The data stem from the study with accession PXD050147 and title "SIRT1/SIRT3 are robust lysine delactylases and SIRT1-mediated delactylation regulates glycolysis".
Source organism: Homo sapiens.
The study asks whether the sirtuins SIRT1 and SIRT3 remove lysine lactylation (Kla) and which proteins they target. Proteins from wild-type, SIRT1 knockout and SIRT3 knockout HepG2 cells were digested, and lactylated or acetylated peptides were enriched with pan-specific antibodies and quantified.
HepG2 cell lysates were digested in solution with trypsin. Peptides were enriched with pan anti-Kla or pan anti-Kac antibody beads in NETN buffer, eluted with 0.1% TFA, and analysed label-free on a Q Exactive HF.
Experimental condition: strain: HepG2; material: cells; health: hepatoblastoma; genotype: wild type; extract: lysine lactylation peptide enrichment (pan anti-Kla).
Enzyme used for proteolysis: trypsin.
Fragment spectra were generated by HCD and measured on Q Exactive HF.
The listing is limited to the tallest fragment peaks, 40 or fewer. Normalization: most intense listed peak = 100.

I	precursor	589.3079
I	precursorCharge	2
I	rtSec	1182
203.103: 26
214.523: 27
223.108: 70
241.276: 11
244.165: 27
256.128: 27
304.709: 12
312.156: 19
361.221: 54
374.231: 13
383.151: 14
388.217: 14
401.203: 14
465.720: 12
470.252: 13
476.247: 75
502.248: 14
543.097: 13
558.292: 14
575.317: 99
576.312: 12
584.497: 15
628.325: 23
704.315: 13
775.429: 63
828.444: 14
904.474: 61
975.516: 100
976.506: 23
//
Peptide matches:
1) TTAEK(lac)VDSVR - 90%
Chemical formula: C48H84N14O20; Precursor mass error: +2.2 ppm; Intensity explained: 63%; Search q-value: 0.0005; Protein: Paired amphipathic helix protein Sin3a (SIN3A, Q96ST3); Species: Homo sapiens; Precursor neutral mass: 1176.601 Da; Residues the ladder does not order: S8-V9
Assignments:
- b(2), 203.10
- b(3)-H2O, 256.13
- y(3), 361.22
- y(6)^2+, 388.22
- int. AEK(lac), 401.20
- y(4), 476.25
- b(9)^2+, 502.25
- y(5)-NH3, 558.29
- y(5), 575.32
- y(6), 775.43
- y(7), 904.47
- y(8), 975.52